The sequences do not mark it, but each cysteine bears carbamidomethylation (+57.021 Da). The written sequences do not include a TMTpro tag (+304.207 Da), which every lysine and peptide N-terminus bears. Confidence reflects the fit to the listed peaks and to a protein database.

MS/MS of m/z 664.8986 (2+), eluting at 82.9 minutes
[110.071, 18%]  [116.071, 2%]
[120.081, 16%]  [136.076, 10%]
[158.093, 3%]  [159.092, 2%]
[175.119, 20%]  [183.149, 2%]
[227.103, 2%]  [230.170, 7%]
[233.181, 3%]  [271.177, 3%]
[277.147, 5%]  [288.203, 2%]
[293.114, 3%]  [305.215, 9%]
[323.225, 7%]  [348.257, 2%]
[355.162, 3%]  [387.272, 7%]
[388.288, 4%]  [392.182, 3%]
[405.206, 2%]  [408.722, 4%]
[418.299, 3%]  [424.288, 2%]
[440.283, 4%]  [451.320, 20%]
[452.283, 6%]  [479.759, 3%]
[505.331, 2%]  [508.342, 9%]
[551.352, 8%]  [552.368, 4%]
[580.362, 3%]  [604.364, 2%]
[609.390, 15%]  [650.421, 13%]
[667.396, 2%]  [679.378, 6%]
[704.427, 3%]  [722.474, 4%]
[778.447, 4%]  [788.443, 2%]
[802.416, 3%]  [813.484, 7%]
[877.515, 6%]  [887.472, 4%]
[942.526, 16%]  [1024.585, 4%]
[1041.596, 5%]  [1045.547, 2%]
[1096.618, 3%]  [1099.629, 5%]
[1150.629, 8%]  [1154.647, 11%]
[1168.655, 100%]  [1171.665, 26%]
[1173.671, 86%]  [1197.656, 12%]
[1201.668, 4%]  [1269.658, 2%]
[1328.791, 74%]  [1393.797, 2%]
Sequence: FVVYEVLR
Chance of being right: 99%
Mods: only the fixed ones; Formula: C58[13C]7H102N12[15N]2O15; Theoretical neutral mass: 1327.7825 Da; Mass error: +0.1 ppm; Intensity explained: 35%; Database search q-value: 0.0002; Neutral mass: 1327.783 Da; Residues whose order the peaks leave open: none
Fragment annotation: y1 = 175.119, y2 = 288.203, y3 = 387.272, y5 = 679.378, y6 = 778.447, y7 = 877.515, b1 = 452.283, b2 = 551.352, b3 = 650.421, b4 = 813.484, b5 = 942.526, b6 = 1041.596, y1-NH3 = 158.093, y2-NH3 = 271.177, a1 = 424.288, p = 1328.791, internal-VYE = 392.182, imm F = 120.081, imm Y = 136.076, cleaved tag = 305.215

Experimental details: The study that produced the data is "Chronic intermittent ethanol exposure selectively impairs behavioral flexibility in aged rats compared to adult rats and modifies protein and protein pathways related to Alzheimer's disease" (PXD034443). Organism: Rattus norvegicus. Sample details: material: hippocampus; time: young adult (8 weeks old at start); tmt mix: ethanol gavage and water gavage rats; fraction: 14. Digested with trypsin. The experiment used Q Exactive HF as its mass spectrometer.